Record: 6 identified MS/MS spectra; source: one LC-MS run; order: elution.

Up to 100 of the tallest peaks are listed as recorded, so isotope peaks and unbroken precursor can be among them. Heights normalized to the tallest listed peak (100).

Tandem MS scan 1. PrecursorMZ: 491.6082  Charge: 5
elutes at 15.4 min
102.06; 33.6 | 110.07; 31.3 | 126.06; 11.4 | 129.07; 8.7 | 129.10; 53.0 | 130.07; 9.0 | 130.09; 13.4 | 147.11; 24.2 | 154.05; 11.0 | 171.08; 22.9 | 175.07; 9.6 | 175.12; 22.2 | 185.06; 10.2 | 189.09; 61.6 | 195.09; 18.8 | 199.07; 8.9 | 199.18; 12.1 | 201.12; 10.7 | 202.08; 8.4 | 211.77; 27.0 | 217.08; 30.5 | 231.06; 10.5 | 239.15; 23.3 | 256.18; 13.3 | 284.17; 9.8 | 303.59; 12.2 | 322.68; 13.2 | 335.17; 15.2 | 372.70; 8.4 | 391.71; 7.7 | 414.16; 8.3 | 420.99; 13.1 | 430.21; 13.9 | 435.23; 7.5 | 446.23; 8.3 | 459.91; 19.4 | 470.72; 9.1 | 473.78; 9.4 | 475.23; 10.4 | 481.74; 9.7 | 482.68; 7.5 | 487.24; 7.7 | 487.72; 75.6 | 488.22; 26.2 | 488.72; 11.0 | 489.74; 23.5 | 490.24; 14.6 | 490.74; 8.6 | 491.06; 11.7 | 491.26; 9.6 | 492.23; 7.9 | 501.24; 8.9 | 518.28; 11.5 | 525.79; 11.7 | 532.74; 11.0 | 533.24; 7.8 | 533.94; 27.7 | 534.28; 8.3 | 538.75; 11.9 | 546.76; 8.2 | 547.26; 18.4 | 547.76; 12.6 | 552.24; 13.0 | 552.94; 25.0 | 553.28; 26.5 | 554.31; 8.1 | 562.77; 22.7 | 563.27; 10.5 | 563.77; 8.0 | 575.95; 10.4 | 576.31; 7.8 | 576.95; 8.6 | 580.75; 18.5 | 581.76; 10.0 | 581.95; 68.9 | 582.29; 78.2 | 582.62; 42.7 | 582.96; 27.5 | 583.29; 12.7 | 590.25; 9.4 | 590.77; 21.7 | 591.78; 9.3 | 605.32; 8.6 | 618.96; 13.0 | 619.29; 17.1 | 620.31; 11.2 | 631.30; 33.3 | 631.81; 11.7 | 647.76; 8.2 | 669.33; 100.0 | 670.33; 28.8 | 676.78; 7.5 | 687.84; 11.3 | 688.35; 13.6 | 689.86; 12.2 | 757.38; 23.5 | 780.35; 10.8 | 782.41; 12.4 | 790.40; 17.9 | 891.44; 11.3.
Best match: GHVAHLEDDEGDDDDSKHSTM[+15.9949]K
Reliability: 99%
Mods: oxidation on M21
Neutral mass: 2453.005 Da
Order not shown by the fragments: G1-H2, V3-E7, D15-K17, H18-M21
Annotated peaks:
102.06  imm(E)
110.07  imm(H)
129.10  y1-H2O
130.09  y1-NH3
147.11  y1
195.09  b2
372.70  b7^2
430.21  b8^2
475.23  y8^2
487.72  b9^2
488.22  b9^2 isotope
488.72  b9^2 2nd isotope
532.74  y9^2
533.24  y9^2 isotope
552.24  b10^2
580.75  b11^2
590.25  y10^2
619.29  y5
647.76  y11^2

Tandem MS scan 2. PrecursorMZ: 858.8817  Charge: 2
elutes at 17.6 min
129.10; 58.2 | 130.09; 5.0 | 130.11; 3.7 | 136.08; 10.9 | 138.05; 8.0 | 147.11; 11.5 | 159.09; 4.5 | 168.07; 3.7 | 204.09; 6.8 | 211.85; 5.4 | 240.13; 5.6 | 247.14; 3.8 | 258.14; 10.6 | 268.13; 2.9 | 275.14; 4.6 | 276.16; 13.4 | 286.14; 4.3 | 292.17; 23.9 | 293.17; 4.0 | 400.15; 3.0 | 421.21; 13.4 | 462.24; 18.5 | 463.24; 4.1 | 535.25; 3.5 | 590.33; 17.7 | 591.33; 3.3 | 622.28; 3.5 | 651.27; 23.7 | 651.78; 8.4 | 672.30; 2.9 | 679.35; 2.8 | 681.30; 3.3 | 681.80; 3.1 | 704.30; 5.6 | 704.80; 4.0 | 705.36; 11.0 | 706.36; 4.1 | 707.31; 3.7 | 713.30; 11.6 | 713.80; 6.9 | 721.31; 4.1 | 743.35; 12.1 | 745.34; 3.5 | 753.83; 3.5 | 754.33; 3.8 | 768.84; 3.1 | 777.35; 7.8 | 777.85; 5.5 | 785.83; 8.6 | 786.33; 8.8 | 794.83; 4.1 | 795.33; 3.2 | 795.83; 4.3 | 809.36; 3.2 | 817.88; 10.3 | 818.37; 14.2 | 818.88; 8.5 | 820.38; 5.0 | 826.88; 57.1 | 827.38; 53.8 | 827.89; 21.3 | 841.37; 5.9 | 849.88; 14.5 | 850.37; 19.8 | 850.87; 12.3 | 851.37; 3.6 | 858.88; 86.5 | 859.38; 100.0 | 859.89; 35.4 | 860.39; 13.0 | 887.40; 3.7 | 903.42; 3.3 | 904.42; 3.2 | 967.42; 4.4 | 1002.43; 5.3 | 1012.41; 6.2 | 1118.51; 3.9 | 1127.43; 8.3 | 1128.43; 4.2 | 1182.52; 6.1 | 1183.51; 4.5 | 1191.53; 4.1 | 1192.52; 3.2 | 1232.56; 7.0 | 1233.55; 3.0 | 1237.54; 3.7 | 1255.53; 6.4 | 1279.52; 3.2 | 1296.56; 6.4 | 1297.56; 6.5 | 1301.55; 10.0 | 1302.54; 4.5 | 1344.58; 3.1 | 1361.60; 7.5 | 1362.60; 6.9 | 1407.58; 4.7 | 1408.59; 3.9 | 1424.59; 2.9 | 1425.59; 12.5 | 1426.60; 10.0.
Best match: YKENSQM[+15.9949]DDKWEK
Reliability: 99%
Mods: oxidation on M7
Neutral mass: 1715.749 Da
Order not shown by the fragments: none
Annotated peaks:
129.10  y1-H2O
130.09  y1-NH3
130.11  y1-H2O isotope
136.08  imm(Y)
147.11  y1
159.09  imm(W)
258.14  y2-H2O
275.14  b2-NH3
276.16  y2
292.17  b2
293.17  b2 isotope
421.21  b3
462.24  y3
463.24  y3 isotope
535.25  b4
590.33  y4
591.33  y4 isotope
622.28  b5
681.30  y11-CH4SO^2
681.80  y11-CH4SO^2 isotope
704.30  y11-H2O^2
704.80  y11-H2O^2 isotope
705.36  y5
706.36  y5 isotope
713.30  y11^2
713.80  y11^2 isotope
721.31  b11^2
768.84  y12-NH3^2
777.35  y12^2
777.85  y12^2 isotope
785.83  b12^2
786.33  b12^2 isotope
820.38  y6
826.88  p-CH4SO^2
827.38  p-CH4SO^2 isotope
827.89  p-CH4SO^2 2nd isotope
849.88  p-H2O^2
850.37  p-NH3^2
850.87  p-NH3^2 isotope
851.37  p-NH3^2 2nd isotope
858.88  p^2
859.38  p^2 isotope
859.89  p^2 2nd isotope
860.39  p^2 3rd isotope
903.42  y7-CH4SO
904.42  y7-CH4SO isotope
967.42  y7
1012.41  b8
1118.51  y9-CH4SO
1127.43  b9
1128.43  b9 isotope
1182.52  y9
1183.51  y9 isotope
1191.53  b10-CH4SO
1192.52  b10-CH4SO isotope
1232.56  y10-CH4SO
1233.55  y10-CH4SO isotope
1255.53  b10
1279.52  y10-NH3
1296.56  y10
1297.56  y10 isotope
1361.60  y11-CH4SO
1362.60  y11-CH4SO isotope
1407.58  y11-H2O
1408.59  y11-H2O isotope
1424.59  b11-NH3
1425.59  y11
1426.60  y11 isotope

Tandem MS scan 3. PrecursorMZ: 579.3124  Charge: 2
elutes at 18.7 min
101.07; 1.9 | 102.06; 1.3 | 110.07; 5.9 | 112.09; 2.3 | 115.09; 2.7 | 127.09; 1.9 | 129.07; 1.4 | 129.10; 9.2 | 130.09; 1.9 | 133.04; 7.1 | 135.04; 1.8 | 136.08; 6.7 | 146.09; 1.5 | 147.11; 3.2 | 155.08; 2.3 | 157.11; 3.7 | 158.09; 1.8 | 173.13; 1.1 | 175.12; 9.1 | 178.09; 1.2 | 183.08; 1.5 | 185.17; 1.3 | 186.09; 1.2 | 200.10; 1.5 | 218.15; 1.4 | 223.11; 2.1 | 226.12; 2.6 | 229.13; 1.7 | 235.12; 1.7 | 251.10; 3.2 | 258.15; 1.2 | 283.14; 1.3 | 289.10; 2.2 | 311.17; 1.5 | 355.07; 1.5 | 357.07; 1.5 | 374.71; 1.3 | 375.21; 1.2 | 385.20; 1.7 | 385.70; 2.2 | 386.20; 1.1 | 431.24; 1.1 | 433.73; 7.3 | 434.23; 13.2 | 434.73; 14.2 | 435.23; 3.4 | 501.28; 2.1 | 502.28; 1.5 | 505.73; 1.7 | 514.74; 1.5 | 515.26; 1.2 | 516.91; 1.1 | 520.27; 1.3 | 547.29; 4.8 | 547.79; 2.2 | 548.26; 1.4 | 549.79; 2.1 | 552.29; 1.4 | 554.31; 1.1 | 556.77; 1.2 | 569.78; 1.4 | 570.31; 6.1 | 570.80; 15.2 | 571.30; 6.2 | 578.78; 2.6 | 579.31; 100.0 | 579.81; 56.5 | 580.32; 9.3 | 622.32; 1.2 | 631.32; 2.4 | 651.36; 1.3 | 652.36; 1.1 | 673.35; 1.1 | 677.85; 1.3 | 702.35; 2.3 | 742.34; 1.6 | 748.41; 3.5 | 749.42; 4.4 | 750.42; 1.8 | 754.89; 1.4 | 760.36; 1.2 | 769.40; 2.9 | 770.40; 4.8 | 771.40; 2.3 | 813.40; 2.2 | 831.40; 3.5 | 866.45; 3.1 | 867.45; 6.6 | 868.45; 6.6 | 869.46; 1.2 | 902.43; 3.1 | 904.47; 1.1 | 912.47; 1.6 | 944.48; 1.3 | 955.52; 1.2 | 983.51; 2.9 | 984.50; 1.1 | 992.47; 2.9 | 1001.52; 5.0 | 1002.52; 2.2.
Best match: RPGGPQYGVAR
Reliability: 99%
Mods: none
Neutral mass: 1156.610 Da
Order not shown by the fragments: G3-G8
Annotated peaks:
101.07  imm(Q)
112.09  imm(R-NH3)
136.08  imm(Y)
157.11  y1-H2O
158.09  y1-NH3
175.12  y1
229.13  y2-NH3
283.14  internal GPQ
570.31  p-H2O^2
570.80  p-NH3^2
571.30  p-NH3^2 isotope
579.31  p^2
579.81  p^2 isotope
813.40  b8
904.47  y9
912.47  b9
955.52  a10
983.51  b10
984.50  b10 isotope
1001.52  y10
1002.52  y10 isotope
Another precursor seems to contribute: AGC[+57.0215]PPGNPTAGR [z=2] - b2 129.07, b3 289.10, y5 501.28, y8 769.40, y9 866.45

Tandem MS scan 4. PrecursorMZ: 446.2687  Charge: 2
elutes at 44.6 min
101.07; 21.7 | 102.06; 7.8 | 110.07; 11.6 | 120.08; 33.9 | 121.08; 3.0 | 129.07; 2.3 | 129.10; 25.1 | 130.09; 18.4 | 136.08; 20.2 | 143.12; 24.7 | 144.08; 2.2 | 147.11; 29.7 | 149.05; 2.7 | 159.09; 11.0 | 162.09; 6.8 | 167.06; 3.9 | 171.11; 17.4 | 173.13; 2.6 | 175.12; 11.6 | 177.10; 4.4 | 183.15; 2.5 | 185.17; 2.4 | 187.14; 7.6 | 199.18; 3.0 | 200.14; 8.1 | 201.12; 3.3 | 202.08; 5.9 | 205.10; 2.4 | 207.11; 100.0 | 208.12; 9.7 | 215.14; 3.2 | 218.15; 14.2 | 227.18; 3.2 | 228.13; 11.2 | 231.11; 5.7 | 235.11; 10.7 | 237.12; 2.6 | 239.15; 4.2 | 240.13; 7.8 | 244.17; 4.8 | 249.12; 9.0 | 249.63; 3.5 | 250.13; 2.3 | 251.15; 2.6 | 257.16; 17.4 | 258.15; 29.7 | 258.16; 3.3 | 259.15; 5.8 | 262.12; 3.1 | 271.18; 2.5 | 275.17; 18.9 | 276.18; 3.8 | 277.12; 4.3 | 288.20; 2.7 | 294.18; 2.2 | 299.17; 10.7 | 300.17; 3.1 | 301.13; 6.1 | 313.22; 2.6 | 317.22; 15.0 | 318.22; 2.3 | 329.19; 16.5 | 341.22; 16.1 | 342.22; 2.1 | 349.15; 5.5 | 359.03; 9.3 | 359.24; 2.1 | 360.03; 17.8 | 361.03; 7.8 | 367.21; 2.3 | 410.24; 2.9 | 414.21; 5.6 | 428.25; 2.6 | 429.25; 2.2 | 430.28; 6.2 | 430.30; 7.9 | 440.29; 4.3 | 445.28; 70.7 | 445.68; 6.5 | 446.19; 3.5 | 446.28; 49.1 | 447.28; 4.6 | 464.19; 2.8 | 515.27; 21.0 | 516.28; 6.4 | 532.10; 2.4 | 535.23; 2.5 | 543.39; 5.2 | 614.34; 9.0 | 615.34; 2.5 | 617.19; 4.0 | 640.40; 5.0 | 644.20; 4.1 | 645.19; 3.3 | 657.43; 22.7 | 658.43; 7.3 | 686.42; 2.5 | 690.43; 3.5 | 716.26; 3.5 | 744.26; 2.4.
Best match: SFNLIVAK
Reliability: 99%
Mods: none
Neutral mass: 890.523 Da
Order not shown by the fragments: S1-F2
Annotated peaks:
120.08  imm(F)
121.08  imm(F) isotope
129.10  y1-H2O
130.09  y1-NH3
147.11  y1
200.14  y2-H2O
201.12  y2-NH3
207.11  a2
208.12  a2 isotope
218.15  y2
235.11  b2
317.22  y3
318.22  y3 isotope
341.22  internal NLI
342.22  internal NLI isotope
349.15  b3
430.30  y4
440.29  internal NLIV
543.39  y5
640.40  y6-NH3
657.43  y6
658.43  y6 isotope

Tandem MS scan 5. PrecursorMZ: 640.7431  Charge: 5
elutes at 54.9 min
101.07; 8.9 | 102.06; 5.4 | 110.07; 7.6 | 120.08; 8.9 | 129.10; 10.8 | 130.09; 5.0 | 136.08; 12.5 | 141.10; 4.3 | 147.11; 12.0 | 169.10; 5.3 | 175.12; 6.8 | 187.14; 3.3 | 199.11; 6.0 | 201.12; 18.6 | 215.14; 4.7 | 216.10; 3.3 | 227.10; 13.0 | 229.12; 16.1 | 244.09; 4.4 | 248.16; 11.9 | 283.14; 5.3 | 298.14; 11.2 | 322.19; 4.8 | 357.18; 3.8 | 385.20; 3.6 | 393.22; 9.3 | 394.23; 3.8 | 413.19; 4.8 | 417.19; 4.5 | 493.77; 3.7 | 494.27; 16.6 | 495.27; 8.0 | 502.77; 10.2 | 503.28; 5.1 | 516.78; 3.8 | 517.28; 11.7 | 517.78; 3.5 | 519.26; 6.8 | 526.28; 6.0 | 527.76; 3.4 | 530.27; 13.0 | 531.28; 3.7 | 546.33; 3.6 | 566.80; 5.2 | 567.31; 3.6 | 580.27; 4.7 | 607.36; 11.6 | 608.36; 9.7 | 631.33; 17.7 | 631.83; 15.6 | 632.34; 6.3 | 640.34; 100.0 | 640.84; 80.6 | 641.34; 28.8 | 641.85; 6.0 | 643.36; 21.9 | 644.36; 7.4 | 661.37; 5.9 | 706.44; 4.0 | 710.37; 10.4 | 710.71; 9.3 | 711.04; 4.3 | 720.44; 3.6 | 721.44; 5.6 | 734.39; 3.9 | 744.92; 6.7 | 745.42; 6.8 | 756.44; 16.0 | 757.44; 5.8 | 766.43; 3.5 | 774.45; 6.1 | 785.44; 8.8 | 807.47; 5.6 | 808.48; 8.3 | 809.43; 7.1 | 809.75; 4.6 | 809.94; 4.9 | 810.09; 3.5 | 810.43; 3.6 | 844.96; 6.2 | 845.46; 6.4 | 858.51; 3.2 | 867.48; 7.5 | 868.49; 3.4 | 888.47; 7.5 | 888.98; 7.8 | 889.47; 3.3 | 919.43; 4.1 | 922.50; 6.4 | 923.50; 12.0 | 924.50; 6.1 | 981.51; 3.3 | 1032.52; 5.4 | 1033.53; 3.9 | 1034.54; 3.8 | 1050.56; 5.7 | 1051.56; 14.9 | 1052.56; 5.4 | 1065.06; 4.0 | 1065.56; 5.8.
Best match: EPAHLLLPEAPANASAEGVSHHLALQLTNAK
Reliability: 99%
Mods: none
Neutral mass: 3198.679 Da
Order not shown by the fragments: E1-P2, P8-A10, P11-A14, A16-E17, G18-L23, A24-Q26, L27-A30
Annotated peaks:
101.07  imm(Q)
102.06  a1
110.07  imm(H)
129.10  y1-H2O
130.09  y1-NH3
147.11  y1
199.11  a2
201.12  y2-NH3
227.10  b2
283.14  internal PAN
298.14  b3
417.19  b4-H2O
530.27  b5-H2O
531.28  b5-H2O isotope
546.33  y5
580.27  internal PEAPAN
643.36  b6-H2O
644.36  b6-H2O isotope
661.37  b6
710.37  y21^3
710.71  y21^3 isotope
711.04  y21^3 2nd isotope
744.92  y14^2
745.42  y14^2 isotope
756.44  b7-H2O
757.44  b7-H2O isotope
774.45  b7
844.96  y16^2
845.46  y16^2 isotope
858.51  y8
888.47  y17^2
888.98  y17^2 isotope
889.47  y17^2 2nd isotope
922.50  y27^3
1065.06  y21^2
1065.56  y21^2 isotope
Another precursor seems to contribute: VEQDSLLTAFR [z=2] - y1 175.12, b2 229.12, y2 322.19, b3 357.18, y3 393.22, y4 494.27, y5 607.36, y6 720.44, y7 807.47, y9 1050.56

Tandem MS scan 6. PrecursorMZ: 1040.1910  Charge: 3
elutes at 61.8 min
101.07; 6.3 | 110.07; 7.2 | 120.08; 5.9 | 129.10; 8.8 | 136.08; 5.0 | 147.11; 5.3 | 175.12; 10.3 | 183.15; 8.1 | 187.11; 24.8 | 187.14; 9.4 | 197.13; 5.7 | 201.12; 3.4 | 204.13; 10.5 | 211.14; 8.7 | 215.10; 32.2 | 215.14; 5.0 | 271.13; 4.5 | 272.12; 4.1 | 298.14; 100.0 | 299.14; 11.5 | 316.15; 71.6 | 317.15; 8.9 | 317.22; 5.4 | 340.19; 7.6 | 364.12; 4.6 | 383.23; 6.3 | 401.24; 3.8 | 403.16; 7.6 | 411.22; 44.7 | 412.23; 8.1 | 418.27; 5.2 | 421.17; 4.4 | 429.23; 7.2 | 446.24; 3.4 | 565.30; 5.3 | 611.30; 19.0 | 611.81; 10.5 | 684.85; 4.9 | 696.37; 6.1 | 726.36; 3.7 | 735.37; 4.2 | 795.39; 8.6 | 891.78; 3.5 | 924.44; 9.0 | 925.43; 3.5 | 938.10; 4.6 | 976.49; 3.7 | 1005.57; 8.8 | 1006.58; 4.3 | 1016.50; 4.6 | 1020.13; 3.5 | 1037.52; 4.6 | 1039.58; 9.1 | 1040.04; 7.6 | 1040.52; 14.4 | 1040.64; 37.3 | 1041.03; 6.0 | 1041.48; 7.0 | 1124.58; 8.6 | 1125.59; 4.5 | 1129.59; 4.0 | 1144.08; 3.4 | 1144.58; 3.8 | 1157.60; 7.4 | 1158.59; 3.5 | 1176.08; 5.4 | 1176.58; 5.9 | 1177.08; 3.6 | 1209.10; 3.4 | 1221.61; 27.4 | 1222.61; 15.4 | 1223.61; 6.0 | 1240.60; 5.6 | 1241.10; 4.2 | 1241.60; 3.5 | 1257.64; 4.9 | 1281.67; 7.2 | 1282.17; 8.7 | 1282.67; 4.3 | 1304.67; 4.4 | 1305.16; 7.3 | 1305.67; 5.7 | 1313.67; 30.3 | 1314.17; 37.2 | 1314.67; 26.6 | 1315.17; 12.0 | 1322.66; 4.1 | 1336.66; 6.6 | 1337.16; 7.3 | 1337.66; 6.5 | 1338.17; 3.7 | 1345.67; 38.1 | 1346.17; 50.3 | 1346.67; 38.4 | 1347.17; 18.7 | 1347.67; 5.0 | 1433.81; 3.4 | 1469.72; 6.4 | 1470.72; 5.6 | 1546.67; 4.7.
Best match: DVTLPLEAERPLVTDM[+15.9949]TPSLETEM[+15.9949]TLGK
Reliability: 99%
Mods: oxidation on M16 and oxidation on M24
Neutral mass: 3117.551 Da
Order not shown by the fragments: D1-V2, P5-L6, A8-V13, T14-M16, P18-S19, T22-E23
Annotated peaks:
129.10  y1-H2O
147.11  y1
183.15  internal LP-CO
187.11  a2
187.14  internal TL-CO
197.13  internal TL-H2O
201.12  y4-NH3^2
204.13  y2
211.14  internal LP
215.10  b2
215.14  internal TL
298.14  b3-H2O
299.14  b3-H2O isotope
316.15  b3
317.15  b3 isotope
317.22  y3
340.19  internal PLE
364.12  internal TDM[+15.9949]
401.24  y4-NH3
411.22  b4-H2O
412.23  b4-H2O isotope
418.27  y4
429.23  b4
565.30  y5
611.30  y11^2
611.81  y11^2 isotope
696.37  internal PLEAER
795.39  y7
924.44  y8
925.43  y8 isotope
1037.52  y9
1144.08  y21-CH4SO^2
1144.58  y21-CH4SO^2 isotope
1157.60  y11-CH4SO
1176.08  y21^2
1176.58  y21^2 isotope
1177.08  y21^2 2nd isotope
1221.61  y11
1222.61  y11 isotope
1223.61  y11 2nd isotope
1240.60  y22^2
1241.10  y22^2 isotope
1241.60  y22^2 2nd isotope
1313.67  y24-CH4SO^2
1314.17  y24-CH4SO^2 isotope
1314.67  y24-CH4SO^2 2nd isotope
1315.17  y24-CH4SO^2 3rd isotope
1322.66  y12
1336.66  y24-H2O^2
1337.16  y24-H2O^2 isotope
1337.66  y24-H2O^2 2nd isotope
1338.17  y24-H2O^2 3rd isotope
1345.67  y24^2
1346.17  y24^2 isotope
1346.67  y24^2 2nd isotope
1347.17  y24^2 3rd isotope
1433.81  b13

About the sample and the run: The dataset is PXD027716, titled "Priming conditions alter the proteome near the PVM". Sample from Mus musculus. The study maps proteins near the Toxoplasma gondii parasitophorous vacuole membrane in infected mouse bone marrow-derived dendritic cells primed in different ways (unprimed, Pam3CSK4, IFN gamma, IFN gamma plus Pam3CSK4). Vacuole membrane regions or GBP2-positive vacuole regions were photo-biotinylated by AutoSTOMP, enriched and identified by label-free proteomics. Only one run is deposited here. Experimental condition: strain: T. gondii ME49 expressing GFP and luciferase; material: bone marrow-derived dendritic cells; treatment: Toxoplasma gondii infection; time: 2 h post-infection. Protein digestion was performed with trypsin. Mass spectrometer Q Exactive HF, fragmentation HCD.